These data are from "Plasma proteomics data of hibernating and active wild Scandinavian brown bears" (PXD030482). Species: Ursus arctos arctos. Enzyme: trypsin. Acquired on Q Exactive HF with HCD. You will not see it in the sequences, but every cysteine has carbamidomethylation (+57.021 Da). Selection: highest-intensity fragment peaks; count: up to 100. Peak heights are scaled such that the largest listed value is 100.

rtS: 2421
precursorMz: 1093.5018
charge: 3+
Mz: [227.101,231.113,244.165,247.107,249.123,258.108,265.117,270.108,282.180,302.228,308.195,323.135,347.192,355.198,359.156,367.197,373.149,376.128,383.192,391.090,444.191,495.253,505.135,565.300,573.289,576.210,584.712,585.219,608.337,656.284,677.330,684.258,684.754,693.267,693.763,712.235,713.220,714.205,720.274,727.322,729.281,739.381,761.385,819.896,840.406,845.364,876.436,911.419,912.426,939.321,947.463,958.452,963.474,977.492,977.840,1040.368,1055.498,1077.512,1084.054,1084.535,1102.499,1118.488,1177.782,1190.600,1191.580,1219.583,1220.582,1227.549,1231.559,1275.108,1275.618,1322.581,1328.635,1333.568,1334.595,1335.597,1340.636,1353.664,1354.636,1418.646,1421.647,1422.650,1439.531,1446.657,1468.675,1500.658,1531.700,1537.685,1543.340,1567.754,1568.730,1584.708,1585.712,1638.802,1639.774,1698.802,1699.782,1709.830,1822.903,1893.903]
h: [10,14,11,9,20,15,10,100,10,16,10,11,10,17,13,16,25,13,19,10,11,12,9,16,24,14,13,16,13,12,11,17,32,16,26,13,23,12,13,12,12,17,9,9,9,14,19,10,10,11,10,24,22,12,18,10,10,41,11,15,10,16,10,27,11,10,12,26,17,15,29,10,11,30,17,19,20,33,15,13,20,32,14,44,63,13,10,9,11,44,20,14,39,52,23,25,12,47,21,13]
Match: QPNCDDPETEQAALAAVDYINSHMLQGYK
Certainty: 0.90
Could also be: none in contention
Molecular formula: C139H212N38O50S2 | Calculated monoisotopic mass: 3277.4656 Da | Mass error: +5.5 ppm | Matched intensity: 34% | Cleavages seen: 16 of 28 | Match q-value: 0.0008 | From protein: Alpha-2-HS-glycoprotein (AHSG, A0A384D8Z2) | Precursor neutral mass: 3277.484 Da
Fragment matches:
367.197  y3+
495.253  y4+
608.337  y5+
739.381  y6+
876.436  y7+
963.474  y8+
1077.512  y9+
1190.600  y10+
1353.664  y11+
677.330  y11++
1468.675  y12+
1567.754  y13+
1638.802  y14+
819.896  y14++
1709.830  y15+
1822.903  y16+
947.463  y17++
1275.108  y23++
323.135  b3-NH3+
712.235  b6-H2O+
713.220  b6-NH3+
939.321  b8-NH3+
1040.368  b9-NH3+
1439.531  b13-NH3+
359.156  internal TEQ
391.090  internal CDD
505.135  internal NCDD
656.284  internal PETEQA
1275.618  y23++ isotope